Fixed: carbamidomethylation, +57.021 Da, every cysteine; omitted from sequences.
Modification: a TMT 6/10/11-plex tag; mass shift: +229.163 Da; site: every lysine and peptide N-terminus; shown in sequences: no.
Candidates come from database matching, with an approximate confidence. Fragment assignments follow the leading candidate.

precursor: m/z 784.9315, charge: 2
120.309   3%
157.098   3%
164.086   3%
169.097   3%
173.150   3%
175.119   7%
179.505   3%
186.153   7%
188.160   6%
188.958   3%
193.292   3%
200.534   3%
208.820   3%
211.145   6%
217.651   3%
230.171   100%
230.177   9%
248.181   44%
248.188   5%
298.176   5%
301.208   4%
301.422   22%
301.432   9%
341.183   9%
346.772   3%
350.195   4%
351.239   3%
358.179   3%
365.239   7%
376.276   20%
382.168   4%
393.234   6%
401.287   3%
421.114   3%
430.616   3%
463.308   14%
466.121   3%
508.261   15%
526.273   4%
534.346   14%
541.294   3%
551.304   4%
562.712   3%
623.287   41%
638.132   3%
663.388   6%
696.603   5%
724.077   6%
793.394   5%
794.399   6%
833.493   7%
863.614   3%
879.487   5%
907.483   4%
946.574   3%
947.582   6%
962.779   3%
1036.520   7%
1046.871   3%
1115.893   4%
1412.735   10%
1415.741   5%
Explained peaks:
y1	376.276
y2	463.308
y3	534.346
y4	663.388
y6	833.493
y7	946.574
b1	393.234
b2	508.261
b3	623.287
b5	793.394
a1	365.239
whole tag	230.171
Best hit: YDDLGLEASK
Match confidence: 0.99
PTMs: only the fixed ones
Chemical formula: C64[13C]8H115N13[15N]2O23
Share of listed intensity explained: 46%
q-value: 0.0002
Source protein: LIM domain-containing protein 1 (Limd1, Q9QXD8)
Protein's organism: Mus musculus
Residues whose order the peaks leave open: none

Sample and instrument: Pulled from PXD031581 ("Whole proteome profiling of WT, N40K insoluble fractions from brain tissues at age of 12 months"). Derived from Mus musculus. Sample conditions: run type: fraction series; material: hippocampus; time: 12 months of age; extract: RIPA-insoluble fraction (8 M urea, 2% SDS); tmt mix: wild type and N40K transgenic; fraction: 35. Digestion of the proteins employed trypsin. Spectra were recorded on Q Exactive HF using HCD fragmentation.